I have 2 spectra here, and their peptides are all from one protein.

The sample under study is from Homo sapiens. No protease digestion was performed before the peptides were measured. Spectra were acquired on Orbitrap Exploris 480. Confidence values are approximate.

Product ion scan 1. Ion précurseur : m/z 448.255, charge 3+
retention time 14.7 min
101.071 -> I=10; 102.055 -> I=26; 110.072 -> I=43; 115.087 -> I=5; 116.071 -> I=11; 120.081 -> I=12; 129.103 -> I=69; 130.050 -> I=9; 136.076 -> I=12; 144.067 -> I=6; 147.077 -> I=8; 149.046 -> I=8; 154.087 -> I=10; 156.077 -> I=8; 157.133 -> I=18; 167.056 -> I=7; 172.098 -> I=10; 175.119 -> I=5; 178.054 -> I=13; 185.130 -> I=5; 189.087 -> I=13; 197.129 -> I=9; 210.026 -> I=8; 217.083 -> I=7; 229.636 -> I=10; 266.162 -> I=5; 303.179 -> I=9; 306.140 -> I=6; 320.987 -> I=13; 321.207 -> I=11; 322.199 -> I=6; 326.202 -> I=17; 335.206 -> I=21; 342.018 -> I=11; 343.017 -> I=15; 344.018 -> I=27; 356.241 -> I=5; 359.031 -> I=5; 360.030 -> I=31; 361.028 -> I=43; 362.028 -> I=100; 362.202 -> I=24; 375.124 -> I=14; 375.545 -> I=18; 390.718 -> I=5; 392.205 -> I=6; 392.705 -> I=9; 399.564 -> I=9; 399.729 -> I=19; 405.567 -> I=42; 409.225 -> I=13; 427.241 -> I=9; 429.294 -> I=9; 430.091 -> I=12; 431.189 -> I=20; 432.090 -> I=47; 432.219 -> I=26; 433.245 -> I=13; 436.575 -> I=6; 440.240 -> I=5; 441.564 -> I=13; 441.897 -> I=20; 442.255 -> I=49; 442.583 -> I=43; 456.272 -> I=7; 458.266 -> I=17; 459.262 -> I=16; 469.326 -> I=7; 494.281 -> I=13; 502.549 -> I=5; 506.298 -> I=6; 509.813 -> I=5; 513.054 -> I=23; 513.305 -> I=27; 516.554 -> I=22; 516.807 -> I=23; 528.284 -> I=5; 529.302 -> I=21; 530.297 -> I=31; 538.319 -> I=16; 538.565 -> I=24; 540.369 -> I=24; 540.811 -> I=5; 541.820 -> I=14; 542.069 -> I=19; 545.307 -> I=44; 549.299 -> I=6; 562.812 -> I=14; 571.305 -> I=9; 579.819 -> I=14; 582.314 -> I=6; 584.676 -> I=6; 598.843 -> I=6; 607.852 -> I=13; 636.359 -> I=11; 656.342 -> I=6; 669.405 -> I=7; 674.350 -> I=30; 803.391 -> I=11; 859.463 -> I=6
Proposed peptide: ALRAKEELERQ
P(correct): 99%
Marked peaks: y1 = 147.077, y2 = 303.179, y3 = 432.219, y4 = 545.307, y5 = 674.350, y6 = 803.391, y9²⁺ = 579.819, y10²⁺ = 636.359, b2 = 185.130, b5 = 540.369, b6 = 669.405, b6²⁺ = 335.206, b7²⁺ = 399.729, b8²⁺ = 456.272, b10²⁺ = 598.843, y1-NH3 = 130.050, y4-NH3 = 528.284, y5-H2O = 656.342, y9-NH3²⁺ = 571.305, b6-H2O²⁺ = 326.202, b7-H2O²⁺ = 390.718, a2 = 157.133, parent-H2O³⁺ = 442.255, parent-NH3³⁺ = 442.583, int(RAK) = 356.241, int(LRAK) = 469.326, Q immonium = 101.071, E immonium = 102.055

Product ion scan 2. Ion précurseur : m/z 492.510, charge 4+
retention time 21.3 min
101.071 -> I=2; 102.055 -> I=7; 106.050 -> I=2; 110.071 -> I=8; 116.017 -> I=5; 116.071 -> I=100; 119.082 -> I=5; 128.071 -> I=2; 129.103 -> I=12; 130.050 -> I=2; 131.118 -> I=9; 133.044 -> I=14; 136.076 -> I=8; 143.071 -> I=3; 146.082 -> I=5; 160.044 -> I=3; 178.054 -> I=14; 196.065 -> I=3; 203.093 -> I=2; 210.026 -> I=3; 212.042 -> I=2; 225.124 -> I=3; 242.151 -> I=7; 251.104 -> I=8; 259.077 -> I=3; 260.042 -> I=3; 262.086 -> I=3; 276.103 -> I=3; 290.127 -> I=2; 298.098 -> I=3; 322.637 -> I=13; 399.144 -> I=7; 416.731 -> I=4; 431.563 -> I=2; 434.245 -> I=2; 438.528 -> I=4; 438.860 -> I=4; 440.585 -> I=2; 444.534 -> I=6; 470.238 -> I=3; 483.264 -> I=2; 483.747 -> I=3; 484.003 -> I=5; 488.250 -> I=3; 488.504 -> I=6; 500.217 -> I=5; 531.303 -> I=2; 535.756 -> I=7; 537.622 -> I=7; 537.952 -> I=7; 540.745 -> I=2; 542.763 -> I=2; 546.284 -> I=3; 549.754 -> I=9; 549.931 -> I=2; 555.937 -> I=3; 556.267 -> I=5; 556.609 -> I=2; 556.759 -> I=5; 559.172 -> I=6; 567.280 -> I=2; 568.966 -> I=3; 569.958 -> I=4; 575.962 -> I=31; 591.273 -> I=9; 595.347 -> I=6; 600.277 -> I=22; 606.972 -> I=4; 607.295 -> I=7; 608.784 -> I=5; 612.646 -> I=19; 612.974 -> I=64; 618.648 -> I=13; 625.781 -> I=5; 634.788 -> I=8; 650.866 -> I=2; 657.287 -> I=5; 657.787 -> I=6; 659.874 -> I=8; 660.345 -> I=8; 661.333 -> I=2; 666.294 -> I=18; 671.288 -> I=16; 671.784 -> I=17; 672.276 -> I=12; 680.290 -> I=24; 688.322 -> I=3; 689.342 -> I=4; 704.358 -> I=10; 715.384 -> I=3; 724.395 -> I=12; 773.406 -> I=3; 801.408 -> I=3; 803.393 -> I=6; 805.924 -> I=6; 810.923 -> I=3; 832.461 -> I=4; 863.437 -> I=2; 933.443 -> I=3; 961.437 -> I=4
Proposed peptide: LQDYEEKTKKAERELS
P(correct): 99%
Marked peaks: y1 = 106.050, y6 = 704.358, y7 = 832.461, y7²⁺ = 416.731, y9²⁺ = 531.303, y10²⁺ = 595.347, y11²⁺ = 659.874, y12²⁺ = 724.395, y12³⁺ = 483.264, y13²⁺ = 805.924, y13³⁺ = 537.622, y14²⁺ = 863.437, y14³⁺ = 575.962, y15³⁺ = 618.648, b2 = 242.151, y11-H2O²⁺ = 650.866, y12-H2O²⁺ = 715.384, b2-NH3 = 225.124, parent-NH3⁴⁺ = 488.250, Q immonium = 101.071, E immonium = 102.055, Y immonium = 136.076, parent-NH3⁴⁺ M+1 = 488.504, y13³⁺ M+1 = 537.952

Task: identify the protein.
Ezrin (EZR, P15311).

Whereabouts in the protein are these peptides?
LQDYEEKTKKAERELS (351-366), ALRAKEELERQ (396-406).

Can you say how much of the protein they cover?
covered=27; length=586 residues; coverage=5%